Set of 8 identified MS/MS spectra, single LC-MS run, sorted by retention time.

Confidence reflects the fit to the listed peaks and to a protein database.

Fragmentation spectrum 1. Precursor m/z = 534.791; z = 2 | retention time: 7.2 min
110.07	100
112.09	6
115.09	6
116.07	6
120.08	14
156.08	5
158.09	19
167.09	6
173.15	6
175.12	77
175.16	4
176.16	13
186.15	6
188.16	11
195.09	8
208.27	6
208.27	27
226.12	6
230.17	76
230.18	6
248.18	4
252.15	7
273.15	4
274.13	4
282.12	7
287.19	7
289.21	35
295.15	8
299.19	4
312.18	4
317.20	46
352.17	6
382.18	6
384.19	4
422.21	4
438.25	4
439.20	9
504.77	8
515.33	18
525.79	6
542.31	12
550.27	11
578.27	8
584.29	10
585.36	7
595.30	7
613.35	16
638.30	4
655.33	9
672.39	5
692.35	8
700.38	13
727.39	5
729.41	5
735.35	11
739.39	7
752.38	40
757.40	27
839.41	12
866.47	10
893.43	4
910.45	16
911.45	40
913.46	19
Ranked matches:
#1 (tmt)-SPAGASGHR	very strong
Interpreted peaks: y1+ = 175.12 | y2+ = 312.18 | y6+ = 584.29 | y7+ = 655.33 | y8+ = 752.38 | b1+ = 317.20 | b4+ = 542.31 | b5+ = 613.35 | b6+ = 700.38 | b7+ = 757.40 | y1-NH3+ = 158.09 | y2-NH3+ = 295.15 | y3-NH3+ = 352.17 | y4-NH3+ = 439.20 | y7-NH3+ = 638.30 | y8-NH3+ = 735.35 | b7-H2O+ = 739.39 | a1+ = 289.21 | a5+ = 585.36 | a6+ = 672.39 | a7+ = 729.41 | precursor-H2O++ = 525.79 | GH-CO internal = 167.09 | GH internal = 195.09 | PAG internal = 226.12 | SGH internal = 282.12 | PAGAS internal = 384.19 | Imm-H = 110.07 | Imm-R-NH3 = 112.09 | tag ion = 230.17

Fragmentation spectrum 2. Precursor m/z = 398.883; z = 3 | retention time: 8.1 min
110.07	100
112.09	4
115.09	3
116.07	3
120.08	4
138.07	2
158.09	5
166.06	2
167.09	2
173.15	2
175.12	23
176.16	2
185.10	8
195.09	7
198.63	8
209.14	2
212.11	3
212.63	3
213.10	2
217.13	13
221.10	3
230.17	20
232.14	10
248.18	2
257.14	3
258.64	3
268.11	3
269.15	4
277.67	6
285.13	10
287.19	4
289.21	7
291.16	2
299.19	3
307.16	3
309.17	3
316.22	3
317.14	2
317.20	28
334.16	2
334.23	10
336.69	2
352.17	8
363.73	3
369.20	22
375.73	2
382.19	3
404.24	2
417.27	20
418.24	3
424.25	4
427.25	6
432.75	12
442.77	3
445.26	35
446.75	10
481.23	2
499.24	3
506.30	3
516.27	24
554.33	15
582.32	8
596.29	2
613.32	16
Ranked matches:
#1 (tmt)-SQHPFHGR	very strong
Interpreted peaks: y1+ = 175.12 | y2+ = 232.14 | y3+ = 369.20 | y3++ = 185.10 | y4+ = 516.27 | y4++ = 258.64 | y5+ = 613.32 | y5++ = 307.16 | b1+ = 317.20 | b2+ = 445.26 | b3+ = 582.32 | y1-NH3+ = 158.09 | y3-NH3+ = 352.17 | y4-NH3+ = 499.24 | y5-NH3+ = 596.29 | b2-H2O+ = 427.25 | a1+ = 289.21 | a2+ = 417.27 | a3+ = 554.33 | HG-CO internal = 167.09 | HG internal = 195.09 | FH-CO internal = 257.14 | FH internal = 285.13 | HPF internal = 382.19 | Imm-H = 110.07 | Imm-R-NH3 = 112.09 | Imm-F = 120.08 | tag ion = 230.17

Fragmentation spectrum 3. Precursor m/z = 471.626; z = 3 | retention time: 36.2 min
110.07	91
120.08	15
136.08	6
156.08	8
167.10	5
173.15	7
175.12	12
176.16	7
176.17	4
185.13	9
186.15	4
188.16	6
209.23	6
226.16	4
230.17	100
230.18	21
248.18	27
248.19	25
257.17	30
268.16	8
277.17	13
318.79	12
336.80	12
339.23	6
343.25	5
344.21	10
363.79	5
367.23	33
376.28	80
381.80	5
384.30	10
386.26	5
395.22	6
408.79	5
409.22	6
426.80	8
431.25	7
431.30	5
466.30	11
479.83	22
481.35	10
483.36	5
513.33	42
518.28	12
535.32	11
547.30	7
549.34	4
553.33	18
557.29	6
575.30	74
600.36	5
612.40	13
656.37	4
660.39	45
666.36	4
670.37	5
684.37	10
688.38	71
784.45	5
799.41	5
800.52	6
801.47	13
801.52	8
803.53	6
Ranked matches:
#1 (tmt)-NSSGLIVHK(tmt)	very strong
Interpreted peaks: y1+ = 376.28 | y2+ = 513.33 | y2++ = 257.17 | y3+ = 612.40 | b1+ = 344.21 | b2+ = 431.25 | b3+ = 518.28 | b4+ = 575.30 | b5+ = 688.38 | b6+ = 801.47 | b4-H2O+ = 557.29 | b5-H2O+ = 670.37 | a4+ = 547.30 | a5+ = 660.39 | Imm-H = 110.07 | tag ion = 230.17

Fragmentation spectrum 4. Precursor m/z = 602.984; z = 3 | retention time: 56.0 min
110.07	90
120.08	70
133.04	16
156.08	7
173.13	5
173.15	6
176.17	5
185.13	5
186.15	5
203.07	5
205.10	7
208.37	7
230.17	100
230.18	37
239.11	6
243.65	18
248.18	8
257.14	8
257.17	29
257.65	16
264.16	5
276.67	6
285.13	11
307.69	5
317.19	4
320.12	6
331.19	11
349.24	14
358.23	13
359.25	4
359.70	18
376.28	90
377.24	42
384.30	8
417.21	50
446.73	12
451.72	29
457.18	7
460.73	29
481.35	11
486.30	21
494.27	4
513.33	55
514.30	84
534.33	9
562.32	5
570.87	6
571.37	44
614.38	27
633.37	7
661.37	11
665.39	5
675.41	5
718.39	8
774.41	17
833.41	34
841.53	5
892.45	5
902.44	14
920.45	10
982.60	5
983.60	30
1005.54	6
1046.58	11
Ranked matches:
#1 (tmt)-FHFGDSLC(cam)THK(tmt)	very strong
Interpreted peaks: y1+ = 376.28 | y2+ = 513.33 | y2++ = 257.17 | y3+ = 614.38 | y3++ = 307.69 | y4+ = 774.41 | b1+ = 377.24 | b2+ = 514.30 | b2++ = 257.65 | b3+ = 661.37 | b3++ = 331.19 | b4+ = 718.39 | b4++ = 359.70 | b5+ = 833.41 | b5++ = 417.21 | b6+ = 920.45 | b6++ = 460.73 | y1-NH3+ = 359.25 | b6-H2O+ = 902.44 | b6-H2O++ = 451.72 | a1+ = 349.24 | a2+ = 486.30 | a3+ = 633.37 | a6+ = 892.45 | DS internal = 203.07 | FG internal = 205.10 | TH internal = 239.11 | HF-CO internal = 257.14 | HF internal = 285.13 | FGD internal = 320.12 | HFGD internal = 457.18 | Imm-H = 110.07 | Imm-F = 120.08 | Imm-C(cam) = 133.04 | tag ion = 230.17

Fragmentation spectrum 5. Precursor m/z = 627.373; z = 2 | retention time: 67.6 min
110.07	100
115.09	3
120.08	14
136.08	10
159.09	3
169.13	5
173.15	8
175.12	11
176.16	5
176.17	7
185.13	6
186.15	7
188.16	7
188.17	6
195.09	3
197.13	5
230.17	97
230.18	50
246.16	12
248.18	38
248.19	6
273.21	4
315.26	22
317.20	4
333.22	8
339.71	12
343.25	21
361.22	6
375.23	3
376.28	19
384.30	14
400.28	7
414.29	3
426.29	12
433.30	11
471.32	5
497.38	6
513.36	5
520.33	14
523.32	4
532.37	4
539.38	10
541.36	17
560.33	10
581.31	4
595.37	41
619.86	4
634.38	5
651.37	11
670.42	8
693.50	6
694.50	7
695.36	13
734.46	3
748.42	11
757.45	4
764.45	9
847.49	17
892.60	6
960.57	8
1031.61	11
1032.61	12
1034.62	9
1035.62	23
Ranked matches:
#1 (tmt)-LM(ox)LMSGK(tmt)	strong
Interpreted peaks: y1+ = 376.28 | y2+ = 433.30 | y3+ = 520.33 | y4+ = 651.37 | y5+ = 764.45 | b1+ = 343.25 | y6-CH4SO+ = 847.49 | b2-CH4SO+ = 426.29 | b3-CH4SO+ = 539.38 | b4-CH4SO+ = 670.42 | b5-CH4SO+ = 757.45 | a1+ = 315.26 | precursor-CH4SO++ = 595.37 | tag ion = 230.17

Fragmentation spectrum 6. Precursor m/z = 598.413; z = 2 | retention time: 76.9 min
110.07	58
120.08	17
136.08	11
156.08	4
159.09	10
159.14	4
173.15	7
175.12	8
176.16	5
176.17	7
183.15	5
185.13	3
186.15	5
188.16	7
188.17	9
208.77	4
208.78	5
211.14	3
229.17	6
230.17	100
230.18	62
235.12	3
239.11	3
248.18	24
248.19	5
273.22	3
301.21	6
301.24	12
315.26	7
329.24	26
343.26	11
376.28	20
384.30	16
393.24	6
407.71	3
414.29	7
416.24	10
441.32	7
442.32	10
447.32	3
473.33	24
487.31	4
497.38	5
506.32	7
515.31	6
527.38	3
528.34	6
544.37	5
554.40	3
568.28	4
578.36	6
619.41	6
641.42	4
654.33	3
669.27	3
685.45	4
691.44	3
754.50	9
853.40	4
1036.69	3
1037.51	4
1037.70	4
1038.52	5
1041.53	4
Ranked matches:
#1 (tmt)-VIPLAPK(tmt)	strong
Interpreted peaks: y1+ = 376.28 | y2+ = 473.33 | y3+ = 544.37 | y5+ = 754.50 | b1+ = 329.24 | b2+ = 442.32 | a1+ = 301.24 | tag ion = 230.17

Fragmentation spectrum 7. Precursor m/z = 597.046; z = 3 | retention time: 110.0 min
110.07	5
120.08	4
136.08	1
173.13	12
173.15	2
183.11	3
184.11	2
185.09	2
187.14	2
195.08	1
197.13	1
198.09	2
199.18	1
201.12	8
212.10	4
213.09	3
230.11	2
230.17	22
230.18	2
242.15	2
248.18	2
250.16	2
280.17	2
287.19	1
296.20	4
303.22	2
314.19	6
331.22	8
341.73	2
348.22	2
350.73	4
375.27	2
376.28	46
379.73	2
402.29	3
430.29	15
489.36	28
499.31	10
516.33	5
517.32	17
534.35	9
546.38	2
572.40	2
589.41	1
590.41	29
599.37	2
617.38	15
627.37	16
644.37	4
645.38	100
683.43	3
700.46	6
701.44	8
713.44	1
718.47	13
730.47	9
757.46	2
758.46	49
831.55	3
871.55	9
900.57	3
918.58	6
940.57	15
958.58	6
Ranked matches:
#1 (tmt)-TVSQIISLQTLK(tmt)	very strong
Interpreted peaks: y1+ = 376.28 | y2+ = 489.36 | y3+ = 590.41 | y4+ = 718.47 | y5+ = 831.55 | y6+ = 918.58 | y7++ = 516.33 | b1+ = 331.22 | b2+ = 430.29 | b3+ = 517.32 | b4+ = 645.38 | b5+ = 758.46 | b6+ = 871.55 | b7+ = 958.58 | y3-H2O+ = 572.40 | y3-NH3++ = 287.19 | y4-H2O+ = 700.46 | y4-NH3+ = 701.44 | y4-H2O++ = 350.73 | y6-H2O+ = 900.57 | b3-H2O+ = 499.31 | b4-H2O+ = 627.37 | b7-H2O+ = 940.57 | a1+ = 303.22 | a2+ = 402.29 | a4+ = 617.38 | a5+ = 730.47 | IS-CO internal = 173.13 | IS-H2O internal = 183.11 | IS internal = 201.12 | QT-H2O internal = 212.10 | QT internal = 230.11 | QI internal = 242.15 | tag ion = 230.17

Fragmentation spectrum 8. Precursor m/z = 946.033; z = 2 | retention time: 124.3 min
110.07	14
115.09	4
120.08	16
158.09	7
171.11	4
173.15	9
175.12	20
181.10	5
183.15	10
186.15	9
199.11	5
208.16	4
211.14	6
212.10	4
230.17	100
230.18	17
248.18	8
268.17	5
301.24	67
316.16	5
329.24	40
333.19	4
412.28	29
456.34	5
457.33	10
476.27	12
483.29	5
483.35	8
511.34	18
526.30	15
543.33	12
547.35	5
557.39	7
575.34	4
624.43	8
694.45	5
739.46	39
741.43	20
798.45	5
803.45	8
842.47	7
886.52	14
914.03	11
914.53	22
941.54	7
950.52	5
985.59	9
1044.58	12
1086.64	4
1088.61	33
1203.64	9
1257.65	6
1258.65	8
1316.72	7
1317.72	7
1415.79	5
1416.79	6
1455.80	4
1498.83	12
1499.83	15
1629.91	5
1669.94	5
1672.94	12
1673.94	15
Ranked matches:
#1 (tmt)-VM(ox)VLDFVTPTPLGTR	very strong
Interpreted peaks: y1+ = 175.12 | y3+ = 333.19 | y5+ = 543.33 | y7+ = 741.43 | y8+ = 842.47 | y9+ = 941.54 | y10+ = 1088.61 | y11+ = 1203.64 | y12+ = 1316.72 | y13+ = 1415.79 | b1+ = 329.24 | b2+ = 476.27 | b3+ = 575.34 | b5+ = 803.45 | b6+ = 950.52 | y1-NH3+ = 158.09 | y3-NH3+ = 316.16 | y5-NH3+ = 526.30 | y14-CH4SO+ = 1498.83 | b2-CH4SO+ = 412.28 | b3-CH4SO+ = 511.34 | b4-CH4SO+ = 624.43 | b5-CH4SO+ = 739.46 | b6-CH4SO+ = 886.52 | b7-CH4SO+ = 985.59 | b8-CH4SO+ = 1086.64 | a1+ = 301.24 | a3+ = 547.35 | precursor-CH4SO++ = 914.03 | PLG internal = 268.17 | Imm-F = 120.08 | tag ion = 230.17 | precursor-CH4SO++ iso1 = 914.53 | y12+ iso1 = 1317.72 | y13+ iso1 = 1416.79 | y14-CH4SO+ iso1 = 1499.83

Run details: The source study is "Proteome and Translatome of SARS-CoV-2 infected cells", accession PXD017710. The sample was prepared from Homo sapiens. Sample details: run type: fraction series; material: cells; fraction: 8. Digestion enzyme: trypsin. Which instrument and fragmentation? Q Exactive HF and HCD.